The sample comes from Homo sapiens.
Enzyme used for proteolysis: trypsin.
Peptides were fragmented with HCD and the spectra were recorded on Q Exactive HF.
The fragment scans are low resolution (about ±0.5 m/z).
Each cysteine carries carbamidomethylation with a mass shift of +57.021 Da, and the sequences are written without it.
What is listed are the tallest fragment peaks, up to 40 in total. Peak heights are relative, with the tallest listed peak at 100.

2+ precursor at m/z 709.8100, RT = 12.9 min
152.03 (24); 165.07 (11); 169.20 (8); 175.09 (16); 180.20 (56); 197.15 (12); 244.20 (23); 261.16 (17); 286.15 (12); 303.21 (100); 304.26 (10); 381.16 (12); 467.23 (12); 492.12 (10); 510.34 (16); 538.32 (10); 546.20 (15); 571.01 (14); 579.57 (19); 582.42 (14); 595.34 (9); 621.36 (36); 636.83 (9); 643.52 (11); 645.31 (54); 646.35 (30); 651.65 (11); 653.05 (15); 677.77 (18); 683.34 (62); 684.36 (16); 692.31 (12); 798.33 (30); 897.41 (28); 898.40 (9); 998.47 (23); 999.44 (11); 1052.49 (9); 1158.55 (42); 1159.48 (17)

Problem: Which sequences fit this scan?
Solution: IM[+15.9949]CTVDHQDQR
Estimated probability: 99%

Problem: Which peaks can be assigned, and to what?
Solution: 175.09 y1 | 261.16 b2 | 286.15 y2-NH3 | 303.21 y2 | 546.20 y4 | 621.36 b5 | 683.34 y5 | 684.36 y5 13C | 798.33 y6 | 897.41 y7 | 898.40 y7 13C | 998.47 y8 | 999.44 y8 13C | 1158.55 y9 | 1159.48 y9 13C

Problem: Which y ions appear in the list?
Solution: y1, y2, y4, y5, y6, y7, y8 and y9.

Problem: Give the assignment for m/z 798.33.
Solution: At m/z 798.33 the ion is y6, which denotes the last 6 residues (DHQDQR), charge 1+.